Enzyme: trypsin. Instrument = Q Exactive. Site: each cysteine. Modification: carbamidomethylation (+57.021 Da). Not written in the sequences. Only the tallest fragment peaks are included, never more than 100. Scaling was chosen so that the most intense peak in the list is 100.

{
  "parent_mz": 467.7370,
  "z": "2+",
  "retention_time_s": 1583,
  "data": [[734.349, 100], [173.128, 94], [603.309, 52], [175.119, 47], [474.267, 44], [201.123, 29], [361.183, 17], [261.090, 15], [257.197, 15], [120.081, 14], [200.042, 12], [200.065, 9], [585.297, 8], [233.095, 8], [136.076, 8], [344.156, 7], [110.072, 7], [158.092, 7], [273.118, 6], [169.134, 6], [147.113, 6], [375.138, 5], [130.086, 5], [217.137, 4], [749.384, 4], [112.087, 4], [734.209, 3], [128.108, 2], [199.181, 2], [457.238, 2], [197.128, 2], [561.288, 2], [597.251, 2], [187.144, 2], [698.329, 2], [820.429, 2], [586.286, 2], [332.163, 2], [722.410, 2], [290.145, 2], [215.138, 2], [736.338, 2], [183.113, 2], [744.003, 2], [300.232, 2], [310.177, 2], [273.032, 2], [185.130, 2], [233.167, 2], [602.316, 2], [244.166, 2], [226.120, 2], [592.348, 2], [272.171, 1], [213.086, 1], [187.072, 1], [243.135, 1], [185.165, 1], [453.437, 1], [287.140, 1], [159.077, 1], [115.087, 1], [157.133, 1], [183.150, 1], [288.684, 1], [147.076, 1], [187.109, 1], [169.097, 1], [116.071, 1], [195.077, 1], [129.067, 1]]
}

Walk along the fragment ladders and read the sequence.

For the precursor at m/z 467.7370 in charge state 2+, the neutral mass is 933.459 Da.

Start at 19.018 (water plus a proton) and follow the y series from the C-terminus:
y1 175.119: +156.101 = R
y2 290.145: +115.026 = D
y3 361.183: +71.038 = A
y4 474.267: +113.084 = L/I
y5 603.309: +129.042 = E
y6 734.349: +131.040 = M
Beyond the last y ion, up to the whole peptide (MH+): 200.12 = a gap that could be L/I + S, or T + V

Series: b; read from: N-terminus; start: a proton (1.007):
b2 201.123: +200.116 = a gap that could be L/I + S, or T + V
b3 332.163: +131.040 = M

These singly charged ions give only part of the sequence: [gap 200.116]MELADR. I and L are not distinguished.

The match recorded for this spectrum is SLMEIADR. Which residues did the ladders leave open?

Gap 200.116 -> SL (200.116)
Whole peptide: calculated 933.459 Da, measured 933.459.

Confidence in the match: 99%
What each peak is:
- immonium R-NH3, 112.087
- int(IA-CO), 157.133
- y1-NH3, 158.092
- int(AD-CO), 159.077
- a2, 173.128
- y1, 175.119
- b2-H2O, 183.113
- int(IA), 185.130
- int(AD), 187.072
- b2, 201.123
- int(EI-CO), 215.138
- int(ME-CO), 233.095
- int(EI), 243.135
- int(ME), 261.090
- y2-NH3, 273.118
- y2, 290.145
- b3, 332.163
- y3-NH3, 344.156
- y3, 361.183
- y4-NH3, 457.238
- y4, 474.267
- y5-H2O, 585.297
- y5-NH3, 586.286
- y5, 603.309
- y6, 734.349